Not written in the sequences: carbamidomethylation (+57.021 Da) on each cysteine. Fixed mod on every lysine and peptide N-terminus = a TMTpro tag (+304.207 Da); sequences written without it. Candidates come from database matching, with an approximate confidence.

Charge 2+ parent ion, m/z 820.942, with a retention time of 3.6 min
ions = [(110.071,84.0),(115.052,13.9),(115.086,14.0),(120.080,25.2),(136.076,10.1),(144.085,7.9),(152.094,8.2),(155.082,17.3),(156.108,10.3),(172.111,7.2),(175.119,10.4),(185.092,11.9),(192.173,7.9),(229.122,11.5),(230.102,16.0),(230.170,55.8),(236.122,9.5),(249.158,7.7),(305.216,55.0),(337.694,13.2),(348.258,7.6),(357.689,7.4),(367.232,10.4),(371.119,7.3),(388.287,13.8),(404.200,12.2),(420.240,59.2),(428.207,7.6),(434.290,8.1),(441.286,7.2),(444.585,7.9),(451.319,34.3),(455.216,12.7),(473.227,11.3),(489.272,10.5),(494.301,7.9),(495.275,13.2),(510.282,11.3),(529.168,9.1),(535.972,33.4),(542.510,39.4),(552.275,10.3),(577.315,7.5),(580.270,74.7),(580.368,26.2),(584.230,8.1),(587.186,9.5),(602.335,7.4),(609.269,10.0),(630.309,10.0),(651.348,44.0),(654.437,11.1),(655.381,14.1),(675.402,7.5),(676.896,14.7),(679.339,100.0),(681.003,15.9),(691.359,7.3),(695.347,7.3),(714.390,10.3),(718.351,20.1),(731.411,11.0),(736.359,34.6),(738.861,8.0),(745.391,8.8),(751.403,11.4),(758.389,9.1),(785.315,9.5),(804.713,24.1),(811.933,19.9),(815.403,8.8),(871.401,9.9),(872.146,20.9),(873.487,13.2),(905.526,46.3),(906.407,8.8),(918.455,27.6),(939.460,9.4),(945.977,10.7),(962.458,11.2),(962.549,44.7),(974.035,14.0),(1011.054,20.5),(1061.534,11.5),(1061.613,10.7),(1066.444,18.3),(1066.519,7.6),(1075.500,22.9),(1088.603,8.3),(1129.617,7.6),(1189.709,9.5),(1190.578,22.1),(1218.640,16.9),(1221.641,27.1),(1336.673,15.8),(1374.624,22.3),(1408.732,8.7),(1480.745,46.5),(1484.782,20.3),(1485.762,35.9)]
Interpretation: DCVGPEVEK
Certainty: confident
Could also be: none
Modifications: only the fixed ones; Elemental formula: C58[13C]14H119N13[15N]4O23S; Calculated mass: 1639.8737 Da; Intensity explained: 37%; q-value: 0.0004; Protein: Phosphoglycerate kinase 1 (PGK1, P00558); Protein positions: 98-106; Species: Homo sapiens; Residues whose order the peaks leave open: P5-E6
Identified fragments: 305.216 [tag ion]; 420.240 [b1]; 434.290 [y1-NH3]; 451.319 [y1]; 455.216 [int(PEVE)]; 552.275 [a2]; 580.270 [b2]; 580.368 [y2]; 651.348 [a3]; 679.339 [b3]; 718.351 [b4-H2O]; 736.359 [b4]; 811.933 [precursor-H2O^2]; 815.403 [b5-H2O]; 905.526 [y5]; 962.458 [b6]; 962.549 [y6]; 1061.534 [b7]; 1061.613 [y7]; 1190.578 [b8]; 1221.641 [y8]

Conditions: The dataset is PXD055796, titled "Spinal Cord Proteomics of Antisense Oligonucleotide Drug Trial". organism=Homo sapiens. Experimental condition: run type: fraction series; material: spinal cord tissue; extract: high-pH reversed-phase peptide fraction; fraction: 58. The digesting enzyme was trypsin. Setup: Orbitrap Astral, HCD.